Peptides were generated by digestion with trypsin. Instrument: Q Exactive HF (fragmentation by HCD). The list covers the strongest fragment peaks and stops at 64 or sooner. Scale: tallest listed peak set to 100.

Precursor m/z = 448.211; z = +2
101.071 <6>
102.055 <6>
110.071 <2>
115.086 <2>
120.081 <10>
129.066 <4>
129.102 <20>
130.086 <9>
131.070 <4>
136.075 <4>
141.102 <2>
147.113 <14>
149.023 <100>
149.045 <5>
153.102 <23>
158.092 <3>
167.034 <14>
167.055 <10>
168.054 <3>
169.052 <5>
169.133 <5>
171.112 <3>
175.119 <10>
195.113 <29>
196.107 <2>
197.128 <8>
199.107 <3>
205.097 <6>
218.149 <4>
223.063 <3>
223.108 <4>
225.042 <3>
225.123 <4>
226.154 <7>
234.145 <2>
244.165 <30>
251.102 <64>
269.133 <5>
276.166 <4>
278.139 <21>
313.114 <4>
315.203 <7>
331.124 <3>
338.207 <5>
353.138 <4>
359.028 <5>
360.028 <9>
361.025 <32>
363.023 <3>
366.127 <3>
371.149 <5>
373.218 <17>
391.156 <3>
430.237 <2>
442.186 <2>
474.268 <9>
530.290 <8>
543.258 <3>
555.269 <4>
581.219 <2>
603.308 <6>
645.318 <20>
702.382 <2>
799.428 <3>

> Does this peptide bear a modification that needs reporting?
Nope.

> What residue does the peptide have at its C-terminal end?
That is lysine (K).

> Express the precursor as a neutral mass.
894.407 Da; that is (m/z − 1.00728) times 2.

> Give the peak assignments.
[(129.102, "y1-H2O"), (130.086, "y1-NH3"), (136.075, "immonium Y"), (147.113, "y1"), (218.149, "y2"), (223.108, "a2"), (251.102, "b2"), (315.203, "y3"), (331.124, "int GASD"), (581.219, "b6"), (645.318, "y7")]

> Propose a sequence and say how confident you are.
YSGASDPAK (firm, 98%)

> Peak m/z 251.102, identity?
m/z 251.102, ion b2, the first 2 residues (YS), charge 1+.

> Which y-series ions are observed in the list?
y1, y2, y3 and y7.

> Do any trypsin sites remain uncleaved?
None were missed.